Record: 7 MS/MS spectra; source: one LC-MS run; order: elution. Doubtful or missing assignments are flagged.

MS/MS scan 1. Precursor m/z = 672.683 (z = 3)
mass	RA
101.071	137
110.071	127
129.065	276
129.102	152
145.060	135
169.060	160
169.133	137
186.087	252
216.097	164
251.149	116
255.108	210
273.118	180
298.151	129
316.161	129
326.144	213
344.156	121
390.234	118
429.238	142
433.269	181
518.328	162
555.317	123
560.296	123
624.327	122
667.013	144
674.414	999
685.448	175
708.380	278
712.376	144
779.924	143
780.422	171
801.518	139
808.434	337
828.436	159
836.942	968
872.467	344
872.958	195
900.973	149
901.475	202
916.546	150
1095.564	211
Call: AGSGAGGGGSAEQLDALVKKDK [90%]
Bonds covered: 10 of 21
Order taken from the database: A1-G2, G8-L14, A16-V18, K20-K22
Peaks accounted for: 390.234 y3+ | 518.328 y4+ | 801.518 y7+ | 916.546 y8+ | 779.924 y15++ | 808.434 y16++ | 836.942 y17++ | 872.467 y18++ | 900.973 y19++ | 129.065 b2+ | 216.097 b3+ | 273.118 b4+ | 344.156 b5+ | 129.102 y1-H2O+ | 828.436 y17-NH3++ | 255.108 b4-H2O+ | 326.144 b5-H2O+ | 101.071 a2+ | 316.161 a5+ | 667.013 p-NH3+++ | 145.060 int GS | 186.087 int GAG | 780.422 y15++ iso1 | 901.475 y19++ iso1

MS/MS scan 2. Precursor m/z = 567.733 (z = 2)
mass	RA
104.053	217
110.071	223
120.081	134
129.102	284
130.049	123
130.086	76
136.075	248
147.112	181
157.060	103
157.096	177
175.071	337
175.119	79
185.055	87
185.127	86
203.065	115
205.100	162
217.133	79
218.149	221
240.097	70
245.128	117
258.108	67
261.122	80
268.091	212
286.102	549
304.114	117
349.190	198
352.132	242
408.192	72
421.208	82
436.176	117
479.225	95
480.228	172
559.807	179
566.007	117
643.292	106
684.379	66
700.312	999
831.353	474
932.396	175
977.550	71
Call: N[Deamidated]STMGYMMAK [99%]
Bonds covered: 8 of 9
Order taken from the database: N1-S2
Peaks accounted for: 147.112 y1+ | 218.149 y2+ | 349.190 y3+ | 480.228 y4+ | 643.292 y5+ | 700.312 y6+ | 831.353 y7+ | 932.396 y8+ | 203.065 b2+ | 304.114 b3+ | 129.102 y1-H2O+ | 130.086 y1-NH3+ | 185.055 b2-H2O+ | 286.102 b3-H2O+ | 175.071 a2+ | 352.132 int MGY | 104.053 Imm-M | 136.075 Imm-Y

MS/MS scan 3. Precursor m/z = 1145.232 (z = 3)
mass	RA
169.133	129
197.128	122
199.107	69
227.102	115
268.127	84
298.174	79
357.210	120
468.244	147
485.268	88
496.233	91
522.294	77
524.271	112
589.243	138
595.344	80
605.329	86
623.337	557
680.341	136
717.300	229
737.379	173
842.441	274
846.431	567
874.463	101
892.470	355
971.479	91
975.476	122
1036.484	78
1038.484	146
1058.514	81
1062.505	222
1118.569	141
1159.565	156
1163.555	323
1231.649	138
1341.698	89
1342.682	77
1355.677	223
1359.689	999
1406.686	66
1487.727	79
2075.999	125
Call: TPEPVVPTAPELQPSTSTDQPVTSEPTSQVTRG [90%]
Bonds covered: 7 of 32
Order taken from the database: T1-P2, E3-V5, P7-A9, P10-E11, Q13-Q20, P21-G33
Peaks accounted for: 199.107 b2+ | 524.271 b5+ | 623.337 b6+ | 892.470 b9+ | 1118.569 b11+ | 1231.649 b12+ | 2075.999 b20+ | 605.329 b6-H2O+ | 874.463 b9-H2O+ | 1341.698 b13-H2O+ | 1342.682 b13-NH3+ | 595.344 a6+ | 169.133 int PV-CO | 197.128 int PV | 227.102 int PE | 298.174 int VPT | 468.244 int PELQ | 589.243 int PSTSTD

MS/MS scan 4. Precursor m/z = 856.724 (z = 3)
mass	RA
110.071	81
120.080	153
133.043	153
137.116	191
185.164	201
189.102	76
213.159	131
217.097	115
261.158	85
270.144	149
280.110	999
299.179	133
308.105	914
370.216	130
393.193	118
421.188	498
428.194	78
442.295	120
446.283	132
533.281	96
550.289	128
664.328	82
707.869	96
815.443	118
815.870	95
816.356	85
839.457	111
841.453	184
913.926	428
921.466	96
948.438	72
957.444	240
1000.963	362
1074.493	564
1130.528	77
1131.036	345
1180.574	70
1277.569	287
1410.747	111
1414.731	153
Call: C[Carbamidomethyl]FIFSSPVGC[Carbamidomethyl]KPEQQM[Oxidation]MYAGSK [50%]; or C[Carbamidomethyl]FIFSSPVGC[Carbamidomethyl]KPEQQMM[Oxidation]YAGSK [40%]
Too few site-determining ions to place the modification firmly.
Peaks accounted for for the first candidate: 815.870 y14++ | 913.926 y16++ | 957.444 y17++ | 1000.963 y18++ | 1074.493 y19++ | 1131.036 y20++ | 308.105 b2+ | 421.188 b3+ | 948.438 y17-H2O++ | 133.043 a1+ | 280.110 a2+ | 393.193 a3+ | 120.080 Imm-F

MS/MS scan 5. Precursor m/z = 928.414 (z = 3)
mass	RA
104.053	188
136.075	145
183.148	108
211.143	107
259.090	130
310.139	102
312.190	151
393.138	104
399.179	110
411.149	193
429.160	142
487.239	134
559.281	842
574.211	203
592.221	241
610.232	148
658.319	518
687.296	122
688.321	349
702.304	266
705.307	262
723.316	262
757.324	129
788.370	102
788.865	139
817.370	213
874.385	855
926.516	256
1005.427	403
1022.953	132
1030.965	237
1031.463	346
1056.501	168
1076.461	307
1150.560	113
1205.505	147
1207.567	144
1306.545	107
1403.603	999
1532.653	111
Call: EESTYLPLTSMQPTEAMGEEPSRAE [99%]
Bonds covered: 12 of 24
Order taken from the database: S3-Y5, P7-Q12, P21-E25
Peaks accounted for: 559.281 y5+ | 688.321 y6+ | 817.370 y7+ | 874.385 y8+ | 1005.427 y9+ | 1076.461 y10+ | 1205.505 y11+ | 1306.545 y12+ | 1403.603 y13+ | 702.304 y13++ | 1030.965 y19++ | 259.090 b2+ | 610.232 b5+ | 723.316 b6+ | 757.324 y14-H2O++ | 429.160 b4-H2O+ | 592.221 b5-H2O+ | 705.307 b6-H2O+ | 183.148 int LP-CO | 211.143 int LP | 312.190 int PLT | 658.319 int PLTSMQ | 104.053 Imm-M | 136.075 Imm-Y | 1031.463 y19++ iso1

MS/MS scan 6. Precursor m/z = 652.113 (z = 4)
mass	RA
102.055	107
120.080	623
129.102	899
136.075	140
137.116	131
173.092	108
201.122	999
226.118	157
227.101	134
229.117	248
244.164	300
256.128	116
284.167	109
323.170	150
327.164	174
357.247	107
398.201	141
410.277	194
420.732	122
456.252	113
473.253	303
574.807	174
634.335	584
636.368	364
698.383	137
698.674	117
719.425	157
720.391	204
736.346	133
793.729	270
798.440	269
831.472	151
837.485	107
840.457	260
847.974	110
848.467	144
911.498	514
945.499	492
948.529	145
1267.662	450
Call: KAPLPEFGAVSLKPPQPQFTDLPK [99%]
Bonds covered: 11 of 23
Order taken from the database: K1-L4, P5-E6, F7-G8, S11-L12, P14-Q16, P17-Q18, F19-D21, P23-K24
Peaks accounted for: 244.164 y2+ | 357.247 y3+ | 720.391 y6+ | 945.499 y8+ | 473.253 y8++ | 1267.662 y11+ | 634.335 y11++ | 698.383 y12++ | 798.440 y14++ | 847.974 y15++ | 410.277 b4+ | 636.368 b6+ | 840.457 b8+ | 420.732 b8++ | 911.498 b9+ | 456.252 b9++ | 129.102 y1-H2O+ | 201.122 int SL | 226.118 int PQ | 227.101 int PE | 229.117 int DL | 323.170 int PPQ | 102.055 Imm-E | 120.080 Imm-F

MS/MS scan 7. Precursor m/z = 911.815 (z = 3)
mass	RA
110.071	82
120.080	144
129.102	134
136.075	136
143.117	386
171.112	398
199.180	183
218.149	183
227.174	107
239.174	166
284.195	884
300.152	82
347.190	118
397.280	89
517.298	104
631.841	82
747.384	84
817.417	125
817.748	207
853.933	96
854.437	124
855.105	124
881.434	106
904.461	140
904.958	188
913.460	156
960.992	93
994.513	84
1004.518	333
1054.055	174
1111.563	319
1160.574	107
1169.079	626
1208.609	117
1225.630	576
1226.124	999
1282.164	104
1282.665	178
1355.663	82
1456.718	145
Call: GLILDDVSLTHLTFGKEFTEAVEAK [99%]
Bonds covered: 16 of 24
Order taken from the database: G1-L2, H11-L12, G15-F18, T19-E20, A21-V22, A24-K25
Peaks accounted for: 218.149 y2+ | 347.190 y3+ | 517.298 y5+ | 747.384 y7+ | 1208.609 y11+ | 1355.663 y12+ | 1456.718 y13+ | 853.933 y15++ | 904.461 y16++ | 960.992 y17++ | 1004.518 y18++ | 1054.055 y19++ | 1111.563 y20++ | 1169.079 y21++ | 1225.630 y22++ | 817.417 y22+++ | 1282.164 y23++ | 855.105 y23+++ | 171.112 b2+ | 284.195 b3+ | 397.280 b4+ | 129.102 y1-H2O+ | 1160.574 y21-NH3++ | 143.117 a2+ | 199.180 int LI-CO | 227.174 int LI | 300.152 int EAV | 110.071 Imm-H | 120.080 Imm-F | 817.748 y22+++ iso1 | 854.437 y15++ iso1 | 904.958 y16++ iso1 | 1226.124 y22++ iso1 | 1282.665 y23++ iso1

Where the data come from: Organism of origin: Homo sapiens. Sample details: extract: whole proteome; method: triplex SILAC (light/medium/heavy), basic reversed-phase fractionation, Q Exactive; silac mix: light lenalidomide 1 uM, medium lenalidomide 10 uM, heavy DMSO; fraction: 20. Method used for fragmentation: HCD.